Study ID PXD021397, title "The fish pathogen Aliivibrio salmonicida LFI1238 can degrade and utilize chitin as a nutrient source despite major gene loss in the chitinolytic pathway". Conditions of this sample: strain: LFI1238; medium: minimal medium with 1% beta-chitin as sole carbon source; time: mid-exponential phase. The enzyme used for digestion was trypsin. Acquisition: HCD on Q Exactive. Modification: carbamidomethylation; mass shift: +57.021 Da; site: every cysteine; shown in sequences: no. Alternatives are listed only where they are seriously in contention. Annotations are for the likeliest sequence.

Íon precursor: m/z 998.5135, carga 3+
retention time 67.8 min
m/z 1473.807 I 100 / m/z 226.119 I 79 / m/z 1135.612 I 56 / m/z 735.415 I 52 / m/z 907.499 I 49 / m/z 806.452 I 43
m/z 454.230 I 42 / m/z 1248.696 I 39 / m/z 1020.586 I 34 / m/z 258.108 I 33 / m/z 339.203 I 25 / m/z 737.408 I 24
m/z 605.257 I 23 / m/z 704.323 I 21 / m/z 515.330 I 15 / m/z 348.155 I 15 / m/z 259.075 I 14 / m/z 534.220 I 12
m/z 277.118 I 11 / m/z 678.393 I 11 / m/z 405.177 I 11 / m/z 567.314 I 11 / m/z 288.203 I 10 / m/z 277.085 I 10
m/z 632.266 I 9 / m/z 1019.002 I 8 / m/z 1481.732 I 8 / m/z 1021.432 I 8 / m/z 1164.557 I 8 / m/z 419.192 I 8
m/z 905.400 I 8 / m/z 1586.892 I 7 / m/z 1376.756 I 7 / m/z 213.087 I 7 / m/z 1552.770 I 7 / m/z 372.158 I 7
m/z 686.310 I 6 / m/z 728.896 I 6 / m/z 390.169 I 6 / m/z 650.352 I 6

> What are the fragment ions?
y2 +LR = 288.203; y4 +NI = 515.330; y5 +Y = 678.393; y6 +G = 735.415; y7 +A = 806.452; y8 +T = 907.499; y9 +L = 1020.586; y10 +D = 1135.612; y11 +I = 1248.696; y12 +Q = 1376.756; y13 +P = 1473.807; y13++ = 737.408; y14 +L = 1586.892; b3 +DAA = 258.108; b4 +F = 405.177; b5 +E = 534.220; b6 +A = 605.257; b7 +V = 704.323; b9 +NS = 905.400; y13-NH3++ = 728.896; b7-H2O = 686.310; internal-PQ = 226.119; internal-FE = 277.118; internal-LPQ = 339.203; internal-AFE = 348.155; internal-AAFE = 419.192; internal-PQID = 454.230; internal-PQIDL = 567.314

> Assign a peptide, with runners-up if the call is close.
DAAFEAVNSSQSSLLPQIDLTAGYNILR - high, 99%

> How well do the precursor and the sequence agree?
From the calculated m/z, 998.5120, an error of +1.5 ppm follows.

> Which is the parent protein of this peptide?
Outer membrane protein TolC (tolC, B6ELZ6), residues 47 to 74.

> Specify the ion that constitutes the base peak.
Ion: y13. m/z: 1473.807. Corresponds to the last 13 residues (PQIDLTAGYNILR), charge 1+.

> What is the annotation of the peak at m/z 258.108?
That's b3 at m/z 258.108, in other words the first 3 residues (DAA), charge 1+.